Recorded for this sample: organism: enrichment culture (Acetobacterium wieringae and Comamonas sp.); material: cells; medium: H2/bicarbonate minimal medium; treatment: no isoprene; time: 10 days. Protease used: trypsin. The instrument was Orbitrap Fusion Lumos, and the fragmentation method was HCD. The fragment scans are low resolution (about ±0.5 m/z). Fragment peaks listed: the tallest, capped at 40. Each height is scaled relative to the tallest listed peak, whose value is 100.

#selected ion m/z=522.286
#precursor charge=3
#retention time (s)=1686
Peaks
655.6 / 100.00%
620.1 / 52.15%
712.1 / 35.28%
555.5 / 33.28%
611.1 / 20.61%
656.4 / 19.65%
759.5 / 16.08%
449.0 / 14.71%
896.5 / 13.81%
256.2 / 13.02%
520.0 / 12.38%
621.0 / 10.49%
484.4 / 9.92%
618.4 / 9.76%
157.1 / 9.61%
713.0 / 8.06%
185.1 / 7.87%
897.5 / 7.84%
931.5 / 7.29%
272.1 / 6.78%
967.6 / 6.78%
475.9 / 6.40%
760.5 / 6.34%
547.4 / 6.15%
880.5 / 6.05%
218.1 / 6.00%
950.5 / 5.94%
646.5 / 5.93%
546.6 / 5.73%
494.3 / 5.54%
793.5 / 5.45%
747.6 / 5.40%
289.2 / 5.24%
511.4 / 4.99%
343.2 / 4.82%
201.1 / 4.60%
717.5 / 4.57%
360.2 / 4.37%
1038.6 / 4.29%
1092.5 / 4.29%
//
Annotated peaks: y2-NH3 201.1 | y2 218.1 | b3 256.2 | y3-NH3 272.1 | y3 289.2 | y4-NH3 343.2 | y4 360.2 | y9^2 449.0 | y10^2 484.4 | y11^2 520.0 | y12^2 555.5 | y13-H2O^2 611.1 | y13^2 620.1 | y14-H2O^2 646.5 | y14^2 655.6 | y15^2 712.1 | y16^2 747.6 | y8 759.5 | y8+i 760.5 | y9 896.5 | y9+i 897.5 | y10-NH3 950.5 | y10 967.6 | y11 1038.6 | b12 1092.5
Leading candidate: AALAEAAAHSQALAAAK 0.99
Mods: none | Molecular formula: C67H113N21O22 | Theoretical neutral mass: 1563.8369 Da | Measured neutral mass: 1563.836 Da